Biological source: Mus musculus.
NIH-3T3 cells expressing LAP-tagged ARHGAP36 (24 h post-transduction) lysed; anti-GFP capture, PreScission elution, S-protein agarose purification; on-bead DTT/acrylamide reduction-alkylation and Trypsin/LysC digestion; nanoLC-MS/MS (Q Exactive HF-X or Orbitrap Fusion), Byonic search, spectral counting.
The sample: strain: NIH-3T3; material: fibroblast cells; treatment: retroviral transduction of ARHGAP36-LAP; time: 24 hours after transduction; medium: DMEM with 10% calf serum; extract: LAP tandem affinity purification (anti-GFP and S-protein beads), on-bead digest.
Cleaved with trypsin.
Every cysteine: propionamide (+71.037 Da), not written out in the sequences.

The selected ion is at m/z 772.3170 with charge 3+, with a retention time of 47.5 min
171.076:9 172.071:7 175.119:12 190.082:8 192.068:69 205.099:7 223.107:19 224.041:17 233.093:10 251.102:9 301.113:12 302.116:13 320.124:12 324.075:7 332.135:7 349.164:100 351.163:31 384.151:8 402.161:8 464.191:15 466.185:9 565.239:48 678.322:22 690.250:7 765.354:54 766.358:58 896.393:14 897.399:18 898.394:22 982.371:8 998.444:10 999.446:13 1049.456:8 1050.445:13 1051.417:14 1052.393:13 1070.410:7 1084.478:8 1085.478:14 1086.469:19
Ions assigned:
175.119: y1
205.099: int(TM-28)
223.107: int(SY-28)
233.093: int(TM)
251.102: int(SY)
301.113: b3
302.116: int(STM-18)
320.124: int(STM)
332.135: y2-17
349.164: y2
384.151: b4-18
402.161: b4
464.191: y3
565.239: y4
678.322: y5
690.250: b6
765.354: y6
896.393: y7
1084.478: y9
Putative peptide: N[+0.9840]GQTNCYQSYSTMSITDCR - 70%; or NGQ[+0.9840]TNCYQSYSTMSITDCR - 25%
Positional isomers that this scan does not fully resolve.
From protein: Ribonuclease pancreatic (RNASE1, P61823)
Position in protein: 93-111
Organism: Bos taurus